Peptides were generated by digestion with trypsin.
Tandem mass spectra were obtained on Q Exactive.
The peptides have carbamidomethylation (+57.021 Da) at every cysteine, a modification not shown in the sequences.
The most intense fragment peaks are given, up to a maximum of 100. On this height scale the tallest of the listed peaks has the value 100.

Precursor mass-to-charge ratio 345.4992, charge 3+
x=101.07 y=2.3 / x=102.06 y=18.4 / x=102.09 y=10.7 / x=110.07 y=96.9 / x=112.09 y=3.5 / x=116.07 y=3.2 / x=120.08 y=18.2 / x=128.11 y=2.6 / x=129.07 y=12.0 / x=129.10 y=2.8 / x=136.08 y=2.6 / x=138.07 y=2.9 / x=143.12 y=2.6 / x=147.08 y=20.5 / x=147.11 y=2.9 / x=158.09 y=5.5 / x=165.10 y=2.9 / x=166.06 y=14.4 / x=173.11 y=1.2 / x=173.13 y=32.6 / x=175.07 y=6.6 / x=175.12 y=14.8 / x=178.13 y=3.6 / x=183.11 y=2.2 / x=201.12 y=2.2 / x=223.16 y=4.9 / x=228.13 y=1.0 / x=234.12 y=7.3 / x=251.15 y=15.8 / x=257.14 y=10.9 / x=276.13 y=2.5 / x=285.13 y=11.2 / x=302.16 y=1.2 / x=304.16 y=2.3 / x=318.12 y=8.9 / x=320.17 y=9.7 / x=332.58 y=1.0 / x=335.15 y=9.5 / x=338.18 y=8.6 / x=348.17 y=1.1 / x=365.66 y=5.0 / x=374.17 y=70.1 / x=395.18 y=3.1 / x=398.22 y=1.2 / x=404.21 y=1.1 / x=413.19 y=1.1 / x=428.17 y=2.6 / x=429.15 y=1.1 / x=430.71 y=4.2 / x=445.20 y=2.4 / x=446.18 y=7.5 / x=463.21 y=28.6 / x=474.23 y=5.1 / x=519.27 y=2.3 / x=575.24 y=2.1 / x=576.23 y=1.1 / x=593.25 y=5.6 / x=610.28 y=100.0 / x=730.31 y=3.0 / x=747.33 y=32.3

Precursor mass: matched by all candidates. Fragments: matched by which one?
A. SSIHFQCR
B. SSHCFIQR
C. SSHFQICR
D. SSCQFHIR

Candidate A, SSIHFQCR. How many b and y ions match? 9 for A, 4 for B, 5 for C and 4 for D.

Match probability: 99%
Fragment ions: 101.07 imm(Q) | 110.07 imm(H) | 112.09 imm(R-NH3) | 120.08 imm(F) | 147.08 a_2 | 158.09 y_1-NH3 | 173.13 int SI-CO | 175.07 b_2 | 175.12 y_1 | 183.11 int SI-H2O | 201.12 int SI | 223.16 int IH-CO | 251.15 int IH | 257.14 int HF-CO | 276.13 int FQ | 285.13 int HF | 318.12 y_2-NH3 | 320.17 int SIH-H2O | 335.15 y_2 | 338.18 int SIH | 365.66 y_5-NH3²⁺ | 374.17 y_5²⁺ | 398.22 int IHF | 413.19 int HFQ | 430.71 y_6²⁺ | 445.20 y_3-H2O | 446.18 y_3-NH3 | 463.21 y_3 | 474.23 y_7²⁺ | 593.25 y_4-NH3 | 610.28 y_4 | 730.31 y_5-NH3 | 747.33 y_5